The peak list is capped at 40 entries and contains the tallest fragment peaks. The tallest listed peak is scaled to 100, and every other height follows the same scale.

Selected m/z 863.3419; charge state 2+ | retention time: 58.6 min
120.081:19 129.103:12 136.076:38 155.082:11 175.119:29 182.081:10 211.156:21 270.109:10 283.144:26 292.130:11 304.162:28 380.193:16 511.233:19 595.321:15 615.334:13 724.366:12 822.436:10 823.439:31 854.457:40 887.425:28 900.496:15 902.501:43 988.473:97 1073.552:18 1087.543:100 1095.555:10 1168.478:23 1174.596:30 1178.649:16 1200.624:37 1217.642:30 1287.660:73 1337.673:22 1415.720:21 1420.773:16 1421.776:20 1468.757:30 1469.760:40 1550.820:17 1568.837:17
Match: NPPAMPSPDM[+15.9949]GGMGGMY
Reliability: likely, 75%
Other candidates: NPPAMPSPDMGGMGGM[+15.9949]Y, unlikely, 10%; NPPAMPSPDMGGM[+15.9949]GGMY, unlikely, 5%
The fragments leave the site open.
Protein: Chaperonin GroEL (groL, A0A0B7GQ81)
Location: 528-544
Fragment matches under the best match: {"136.076": "immonium Y", "182.081": "y1+", "292.130": "b3-NH3+", "380.193": "b4+", "511.233": "b5+", "1168.478": "b12+"}
Apparently also in the isolation window: FYQSLVTYEVAYSR (2+), giving y1+ 175.119, y5+ 595.321, y6+ 724.366, y7+ 887.425, y8+ 988.473, y9+ 1087.543, y10+ 1200.624, y11+ 1287.660, y12+ 1415.720

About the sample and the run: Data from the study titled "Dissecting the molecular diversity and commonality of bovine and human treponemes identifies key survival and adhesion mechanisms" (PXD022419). Proteins were subjected to digestion with trypsin. Instrument = Q Exactive.